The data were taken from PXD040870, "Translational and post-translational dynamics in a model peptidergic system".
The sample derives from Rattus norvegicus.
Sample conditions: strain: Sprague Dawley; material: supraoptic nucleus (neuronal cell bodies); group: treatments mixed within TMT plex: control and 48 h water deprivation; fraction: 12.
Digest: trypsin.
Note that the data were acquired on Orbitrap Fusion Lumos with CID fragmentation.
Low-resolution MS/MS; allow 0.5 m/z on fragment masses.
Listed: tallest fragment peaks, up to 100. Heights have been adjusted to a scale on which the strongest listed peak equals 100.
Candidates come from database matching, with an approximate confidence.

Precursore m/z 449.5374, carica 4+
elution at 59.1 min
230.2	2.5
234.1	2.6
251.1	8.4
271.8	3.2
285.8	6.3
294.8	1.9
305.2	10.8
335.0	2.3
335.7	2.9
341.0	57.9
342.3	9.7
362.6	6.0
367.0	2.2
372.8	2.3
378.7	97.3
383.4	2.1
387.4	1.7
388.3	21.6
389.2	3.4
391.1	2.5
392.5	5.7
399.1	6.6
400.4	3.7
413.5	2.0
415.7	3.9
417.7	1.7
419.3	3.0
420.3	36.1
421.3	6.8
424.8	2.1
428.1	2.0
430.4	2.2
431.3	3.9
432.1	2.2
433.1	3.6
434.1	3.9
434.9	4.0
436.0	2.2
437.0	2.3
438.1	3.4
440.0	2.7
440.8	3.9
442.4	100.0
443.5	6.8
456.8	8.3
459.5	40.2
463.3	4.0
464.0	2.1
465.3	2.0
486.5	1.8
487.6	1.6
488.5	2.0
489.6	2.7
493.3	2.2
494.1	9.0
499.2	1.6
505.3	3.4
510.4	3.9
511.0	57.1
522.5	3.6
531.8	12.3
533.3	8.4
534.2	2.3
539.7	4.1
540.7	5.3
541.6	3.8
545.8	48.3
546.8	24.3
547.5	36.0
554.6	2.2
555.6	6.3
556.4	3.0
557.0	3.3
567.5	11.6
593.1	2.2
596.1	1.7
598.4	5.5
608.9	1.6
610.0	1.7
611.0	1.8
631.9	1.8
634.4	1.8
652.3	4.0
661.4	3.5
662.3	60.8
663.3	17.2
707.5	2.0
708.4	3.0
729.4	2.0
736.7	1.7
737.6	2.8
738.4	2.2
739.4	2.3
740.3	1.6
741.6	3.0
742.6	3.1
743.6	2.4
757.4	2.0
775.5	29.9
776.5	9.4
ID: (+304.21)-DLEIHK(+304.21)K(+304.21)
Match probability: 0.95
Not ruled out: nothing close
Elemental formula: C63[13C]21H142N14[15N]6O21; Calculated mass: 1794.1185 Da; Precursor error: +1.1 ppm; Matched intensity: 53%; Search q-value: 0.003; Protein match: ADP-ribosylation factor GTPase-activating protein 3 (Arfgap3, Q4KLN7); Taxon: Rattus norvegicus; Observed mass: 1794.120 Da; Order taken from the database: none
Fragment assignments:
| m/z | ion |
|---|---|
| 378.7 | y4^3+ |
| 388.3 | b4^2+ |
| 420.3 | b1 |
| 421.3 | b1 M+1 |
| 442.4 | y2^2+ |
| 456.8 | b5^2+ |
| 459.5 | y6^3+ |
| 511.0 | y3^2+ |
| 533.3 | b2 |
| 534.2 | b2 M+1 |
| 567.5 | y4^2+ |
| 662.3 | b3 |
| 663.3 | b3 M+1 |
| 775.5 | b4 |
| 776.5 | b4 M+1 |